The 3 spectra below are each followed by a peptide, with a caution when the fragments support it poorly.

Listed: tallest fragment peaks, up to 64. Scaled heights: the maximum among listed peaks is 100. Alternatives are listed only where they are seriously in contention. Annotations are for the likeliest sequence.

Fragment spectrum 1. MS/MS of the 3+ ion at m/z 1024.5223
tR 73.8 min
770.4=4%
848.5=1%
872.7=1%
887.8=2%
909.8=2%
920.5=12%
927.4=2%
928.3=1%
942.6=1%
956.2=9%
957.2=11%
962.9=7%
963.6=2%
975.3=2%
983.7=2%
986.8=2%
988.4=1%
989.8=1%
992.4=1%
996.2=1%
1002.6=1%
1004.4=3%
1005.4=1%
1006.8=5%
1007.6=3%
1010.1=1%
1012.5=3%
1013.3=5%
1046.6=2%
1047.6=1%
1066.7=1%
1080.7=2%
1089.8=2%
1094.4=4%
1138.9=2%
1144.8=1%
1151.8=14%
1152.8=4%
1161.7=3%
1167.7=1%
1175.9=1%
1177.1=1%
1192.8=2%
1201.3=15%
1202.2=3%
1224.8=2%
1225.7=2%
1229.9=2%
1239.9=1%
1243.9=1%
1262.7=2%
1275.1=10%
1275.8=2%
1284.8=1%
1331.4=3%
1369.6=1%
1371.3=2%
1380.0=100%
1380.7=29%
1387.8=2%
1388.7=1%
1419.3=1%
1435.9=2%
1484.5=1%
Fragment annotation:
mz,ion
1046.6,y(10)
1012.5,y(20)++
1094.4,y(21)++ +Y
1151.8,y(22)++ +D
1201.3,y(23)++ +V
1275.1,y(24)++ +F
1331.4,y(25)++ +L
1380.0,y(26)++ +P
920.5,y(26)+++
986.8,y(28)+++ +AQ
956.2,y(19)++ or b(18)++
957.2,y(27)-H2O+++ or y(27)-NH3+++
1047.6,y(10) isotope
Leading candidate: NAQPLFVDYLGNSLAVAHN[+0.9840]GNLVNSSSLR
Probability: 70%
Other possibilities: NAQPLFVDYLGNSLAVAHNGNLVN[+0.9840]SSSLR (5%); NAQPLFVDYLGNSLAVAHNGN[+0.9840]LVNSSSLR (5%)
The peaks do not settle the modification site.

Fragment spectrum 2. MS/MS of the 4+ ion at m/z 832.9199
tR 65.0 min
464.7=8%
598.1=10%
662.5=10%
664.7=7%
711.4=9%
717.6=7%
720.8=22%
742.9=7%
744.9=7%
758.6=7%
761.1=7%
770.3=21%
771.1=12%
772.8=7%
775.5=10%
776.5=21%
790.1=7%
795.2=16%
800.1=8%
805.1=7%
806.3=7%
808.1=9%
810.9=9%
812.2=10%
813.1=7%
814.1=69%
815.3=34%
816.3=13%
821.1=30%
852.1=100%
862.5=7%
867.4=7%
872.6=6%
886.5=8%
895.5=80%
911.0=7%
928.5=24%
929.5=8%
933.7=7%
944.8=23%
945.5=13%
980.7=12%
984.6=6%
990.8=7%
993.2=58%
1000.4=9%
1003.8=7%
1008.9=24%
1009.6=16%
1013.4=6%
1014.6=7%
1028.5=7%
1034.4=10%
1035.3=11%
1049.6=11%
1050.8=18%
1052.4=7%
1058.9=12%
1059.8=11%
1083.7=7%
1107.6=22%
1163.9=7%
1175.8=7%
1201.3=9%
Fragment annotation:
mz,ion
928.5,y(8)
852.1,y(16)++
895.5,y(17)++ +S
944.8,y(18)++ +V
980.7,y(19)++ +A
1008.9,y(20)++ +G
1058.9,y(21)++ +V
770.3,b(8)
1013.4,b(11) +GSV
814.1,b(18)++
862.5,b(19)++ +P
1201.3,b(26)++
929.5,y(8) isotope
Leading candidate: AEVLN[+0.9840]GGQGSVSIVGAVSPAGGDFTEPVTQNTLR
Probability: 65%
Other possibilities: none

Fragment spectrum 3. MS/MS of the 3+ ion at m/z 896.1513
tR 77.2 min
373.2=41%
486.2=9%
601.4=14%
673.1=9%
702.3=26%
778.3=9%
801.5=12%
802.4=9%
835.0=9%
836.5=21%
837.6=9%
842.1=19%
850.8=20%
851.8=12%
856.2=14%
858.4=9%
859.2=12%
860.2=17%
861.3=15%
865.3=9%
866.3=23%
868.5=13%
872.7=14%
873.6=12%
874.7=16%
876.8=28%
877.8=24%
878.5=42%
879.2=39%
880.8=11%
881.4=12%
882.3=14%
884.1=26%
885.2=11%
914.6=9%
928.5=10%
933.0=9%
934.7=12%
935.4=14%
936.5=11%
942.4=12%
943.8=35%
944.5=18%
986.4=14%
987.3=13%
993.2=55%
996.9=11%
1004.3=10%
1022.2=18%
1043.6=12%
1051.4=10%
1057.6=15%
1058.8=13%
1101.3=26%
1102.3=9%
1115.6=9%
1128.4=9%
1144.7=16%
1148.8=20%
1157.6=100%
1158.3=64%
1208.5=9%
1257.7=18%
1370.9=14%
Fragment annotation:
mz,ion
373.2,y(3) +PEK
486.2,y(4) +I
601.4,y(5) +D
702.3,y(6) +T
801.5,y(7) +V
914.6,y(8) +L
1051.4,y(20)++
1208.5,y(23)++ +QN[+0.9840]A
944.5,b(10)
1257.7,b(13) +SLL
1370.9,b(14) +L
943.8,b(19)++
993.2,b(20)++ +V
1043.6,b(21)++ +T
1101.3,b(22)++ +D
1157.6,b(23)++ +I
934.7,b(19)-H2O++
Leading candidate: SALQN[+0.9840]ASSIASLLLTTEALVTDIPEK
Probability: 65%
Other possibilities: SALQ[+0.9840]NASSIASLLLTTEALVTDIPEK (15%)
The peaks do not settle the modification site.

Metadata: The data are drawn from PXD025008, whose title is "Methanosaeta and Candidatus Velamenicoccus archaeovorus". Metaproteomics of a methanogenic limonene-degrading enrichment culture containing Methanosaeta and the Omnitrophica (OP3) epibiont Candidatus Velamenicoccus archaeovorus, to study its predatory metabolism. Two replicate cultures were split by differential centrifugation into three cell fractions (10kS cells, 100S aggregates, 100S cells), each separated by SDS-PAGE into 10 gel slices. Digestion enzyme: trypsin. Instrument and fragmentation method: LTQ Orbitrap Velos, CID. Expect fragment mass errors of up to 0.5 m/z.